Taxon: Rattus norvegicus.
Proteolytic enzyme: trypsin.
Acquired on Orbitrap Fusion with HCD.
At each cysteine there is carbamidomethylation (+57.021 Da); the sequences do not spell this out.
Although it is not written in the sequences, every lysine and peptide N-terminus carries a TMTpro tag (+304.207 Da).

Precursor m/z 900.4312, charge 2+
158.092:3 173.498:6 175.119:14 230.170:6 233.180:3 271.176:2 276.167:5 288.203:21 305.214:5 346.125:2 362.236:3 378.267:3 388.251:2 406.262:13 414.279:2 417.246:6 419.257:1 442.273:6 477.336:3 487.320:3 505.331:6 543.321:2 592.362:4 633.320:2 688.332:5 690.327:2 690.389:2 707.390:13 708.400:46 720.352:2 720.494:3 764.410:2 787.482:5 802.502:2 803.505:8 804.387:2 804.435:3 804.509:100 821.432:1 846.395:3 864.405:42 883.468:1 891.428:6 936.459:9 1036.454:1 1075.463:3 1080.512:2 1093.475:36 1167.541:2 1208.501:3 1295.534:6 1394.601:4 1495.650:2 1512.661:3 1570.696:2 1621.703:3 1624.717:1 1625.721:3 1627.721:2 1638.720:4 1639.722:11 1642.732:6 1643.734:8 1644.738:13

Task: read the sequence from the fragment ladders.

The precursor, m/z 900.4312 with charge state 2+, has neutral mass 1798.848 Da.

The y-ion series, read from the C-terminus, with a start of 19.018 (water plus a proton):
y1 175.119: +156.101 = R
y2 288.203: +113.084 = L/I
y3 417.246: +129.043 = E
y5 633.320: +216.074 = possibly D + T, or E + S
y6 720.352: +87.032 = S
y8 864.405: +144.053 = possibly G + S
y10 1036.454: +172.049 = possibly D + G
y11 1093.475: +57.021 = G
y12 1208.501: +115.026 = D
y13 1295.534: +87.033 = S
y14 1394.601: +99.067 = V
Remaining mass between the last y ion and MH+: 405.25 = T with the terminal +304.21

b-ion ladder, read starting at the N-terminus, from a single proton (1.007):
b1 406.262: +405.255 = T with the terminal +304.21
b2 505.331: +99.069 = V
b3 592.362: +87.031 = S
b4 707.390: +115.028 = D
b5 764.410: +57.020 = G
b6 821.432: +57.022 = G
b7 936.459: +115.027 = D
b9 1080.512: +144.053 = possibly G + S
b10 1167.541: +87.029 = S
b(n) 1512.661: +345.120 = an open gap
Delta mass, final b ion to full peptide (MH+ minus water): 269.18 = possibly L/I + R

So far the sequence reads TVSDGGD<gap 144.053>S<gap 216.074>ELR, with masses in place of the unread parts. Leu and Ile weigh the same, so both are written L.

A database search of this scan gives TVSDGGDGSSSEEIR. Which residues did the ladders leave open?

GS accounts for the 144.053 gap (calc. 144.053).
SE accounts for the 216.074 gap (calc. 216.075).
Whole peptide: calculated 1798.851 Da, measured 1798.848.

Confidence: 99%
Peak assignments:
175.12: y(1) +R
288.20: y(2) +I
417.25: y(3) +E
633.32: y(5) +SE
720.35: y(6) +S
864.41: y(8) +GS
1036.45: y(10) +GD
1093.48: y(11) +G
1208.50: y(12) +D
1295.53: y(13) +S
1394.60: y(14) +V
406.26: b(1) +T
505.33: b(2) +V
592.36: b(3) +S
707.39: b(4) +D
764.41: b(5) +G
821.43: b(6) +G
936.46: b(7) +D
1080.51: b(9) +GS
1167.54: b(10) +S
1512.66: b(13) +SEE
158.09: y(1)-NH3
271.18: y(2)-NH3
846.40: y(8)-H2O
1075.46: y(11)-H2O
487.32: b(2)-H2O
378.27: a(1)
477.34: a(2)
891.43: parent-H2O(2+)
346.13: SEE internal
305.21: cleaved tag